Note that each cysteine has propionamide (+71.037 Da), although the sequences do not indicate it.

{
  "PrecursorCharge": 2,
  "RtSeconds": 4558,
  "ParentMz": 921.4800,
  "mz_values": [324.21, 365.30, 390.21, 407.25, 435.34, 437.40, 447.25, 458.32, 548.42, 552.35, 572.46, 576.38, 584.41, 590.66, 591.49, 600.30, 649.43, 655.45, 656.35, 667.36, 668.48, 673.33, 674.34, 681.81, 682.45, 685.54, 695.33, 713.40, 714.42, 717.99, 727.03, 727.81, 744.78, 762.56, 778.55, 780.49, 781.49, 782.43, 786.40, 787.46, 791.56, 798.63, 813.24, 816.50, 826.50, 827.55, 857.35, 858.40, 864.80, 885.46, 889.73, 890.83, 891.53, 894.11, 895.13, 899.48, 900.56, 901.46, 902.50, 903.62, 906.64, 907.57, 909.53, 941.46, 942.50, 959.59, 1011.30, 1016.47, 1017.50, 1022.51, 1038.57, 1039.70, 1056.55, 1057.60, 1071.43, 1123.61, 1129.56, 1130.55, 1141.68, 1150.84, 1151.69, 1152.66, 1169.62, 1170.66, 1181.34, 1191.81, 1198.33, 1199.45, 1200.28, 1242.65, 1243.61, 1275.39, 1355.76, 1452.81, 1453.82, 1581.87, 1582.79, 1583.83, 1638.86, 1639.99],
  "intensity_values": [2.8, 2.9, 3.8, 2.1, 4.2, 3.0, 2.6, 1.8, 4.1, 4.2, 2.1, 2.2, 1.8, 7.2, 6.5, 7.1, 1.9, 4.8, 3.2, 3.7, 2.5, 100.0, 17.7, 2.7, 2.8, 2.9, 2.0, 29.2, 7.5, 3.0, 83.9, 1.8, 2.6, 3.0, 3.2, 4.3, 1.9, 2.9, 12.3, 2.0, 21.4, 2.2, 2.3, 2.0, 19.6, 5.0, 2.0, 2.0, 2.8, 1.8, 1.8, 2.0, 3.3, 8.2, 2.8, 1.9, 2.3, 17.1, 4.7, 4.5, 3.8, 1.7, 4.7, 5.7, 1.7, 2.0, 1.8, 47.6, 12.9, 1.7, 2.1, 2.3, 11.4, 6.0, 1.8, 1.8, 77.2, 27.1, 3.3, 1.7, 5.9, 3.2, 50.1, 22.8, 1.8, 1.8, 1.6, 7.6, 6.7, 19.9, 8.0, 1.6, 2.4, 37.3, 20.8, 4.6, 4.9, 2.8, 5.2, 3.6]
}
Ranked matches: {"LFEPLILDDIPENEGK": "tentative", "LFEPLILDDLPENEGK": "tentative"}
Mass alone cannot separate the I and L versions.
Neutral mass: 1840.945 Da
Matched peaks for the first candidate: 447.25 y4, 576.38 y5, 673.33 y6, 786.40 y7, 901.46 y8, 1016.47 y9, 1129.56 y10, 1242.65 y11, 1355.76 y12, 1452.81 y13, 727.03 y13++, 1581.87 y14, 791.56 y14++, 390.21 b3, 600.30 b5, 713.40 b6, 826.50 b7, 941.46 b8, 1056.55 b9, 1169.62 b10, 1638.86 b14, 695.33 b6-H2O, 1038.57 b9-H2O, 1151.69 b10-H2O, 1141.68 a10, 674.34 y6 13C, 714.42 b6 13C, 787.46 y7 13C, 827.55 b7 13C, 902.50 y8 13C, 942.50 b8 13C, 1017.50 y9 13C, 1057.60 b9 13C, 1130.55 y10 13C, 1152.66 b10-H2O 13C, 1170.66 b10 13C, 1243.61 y11 13C, 1453.82 y13 13C, 1582.79 y14 13C, 1639.99 b14 13C

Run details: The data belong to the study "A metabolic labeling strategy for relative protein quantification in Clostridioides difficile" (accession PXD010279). This sample is of Clostridioides difficile 630 origin. Cytosolic protein from sonicated cells, 14N sample mixed 1:1 with 15N heavy standard, SDS-PAGE with 10 gel slices, in-gel trypsin digestion, iRT peptides; nanoLC C18 80 min gradient, LTQ Orbitrap Velos Pro, top-20 DDA. Recorded for this sample: strain: 630Δerm; material: cells; extract: cytosolic protein fraction; medium: brain heart infusion (BHI) complex medium; time: late exponential phase; internal standard: 15N-labelled cells grown on 15N-CDCM. Digestion: trypsin. Instrument: LTQ Orbitrap Velos, CID. Expect fragment mass errors of up to 0.5 m/z.